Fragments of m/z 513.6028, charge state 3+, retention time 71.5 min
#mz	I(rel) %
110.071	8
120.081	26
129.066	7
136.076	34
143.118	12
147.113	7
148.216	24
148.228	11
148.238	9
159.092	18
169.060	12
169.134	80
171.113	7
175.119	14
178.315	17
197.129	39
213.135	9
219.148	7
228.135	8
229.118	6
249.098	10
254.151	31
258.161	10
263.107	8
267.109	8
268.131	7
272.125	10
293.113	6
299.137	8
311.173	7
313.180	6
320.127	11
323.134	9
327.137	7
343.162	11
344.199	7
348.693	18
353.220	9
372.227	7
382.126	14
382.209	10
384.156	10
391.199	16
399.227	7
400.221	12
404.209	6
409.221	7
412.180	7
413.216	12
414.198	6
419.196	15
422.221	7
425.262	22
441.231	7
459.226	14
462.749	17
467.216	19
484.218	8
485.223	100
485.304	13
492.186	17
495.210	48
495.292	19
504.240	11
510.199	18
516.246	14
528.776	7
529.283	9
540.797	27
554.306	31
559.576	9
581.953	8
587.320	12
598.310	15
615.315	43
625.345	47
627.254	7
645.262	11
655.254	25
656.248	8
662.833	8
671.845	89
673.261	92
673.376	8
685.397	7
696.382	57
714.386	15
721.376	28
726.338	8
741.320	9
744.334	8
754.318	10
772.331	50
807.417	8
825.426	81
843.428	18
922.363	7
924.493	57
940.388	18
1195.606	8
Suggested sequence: PVFDGVVEAAEHIR (99%)
Elemental formula: C69H107N19O21
Monoisotopic mass: 1537.7889 Da
Precursor mass error: -1.5 ppm
Share of listed intensity explained: 49%
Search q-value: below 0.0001
Order not shown by the fragments: H12-I13
Peak identities: imm(H) = 110.071; imm(F) = 120.081; a2 = 169.134; y1 = 175.119; b2 = 197.129; y3(2+) = 213.135; VE internal = 229.118; EH-18 internal = 249.098; EH internal = 267.109; DGV internal = 272.125; y5(2+) = 313.180; FDG internal = 320.127; b3 = 344.199; y6(2+) = 348.693; VVEA internal = 399.227; y7-18(2+) = 404.209; y7(2+) = 413.216; VFDG internal = 419.196; y3 = 425.262; b4 = 459.226; y8(2+) = 462.749; b5 = 516.246; y10(2+) = 540.797; y4 = 554.306; a6 = 587.320; y11(2+) = 598.310; b6 = 615.315; y5 = 625.345; y12-18(2+) = 662.833; y12(2+) = 671.845; y6 = 696.382; b7 = 714.386; y13(2+) = 721.376; y7-18 = 807.417; y7 = 825.426; b8 = 843.428; y8 = 924.493; y11 = 1195.606

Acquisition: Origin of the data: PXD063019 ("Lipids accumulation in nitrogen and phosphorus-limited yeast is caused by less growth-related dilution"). The study covers Yarrowia lipolytica and Rhodotorula toruloides. Cleavage enzyme: trypsin. Frag. method: HCD.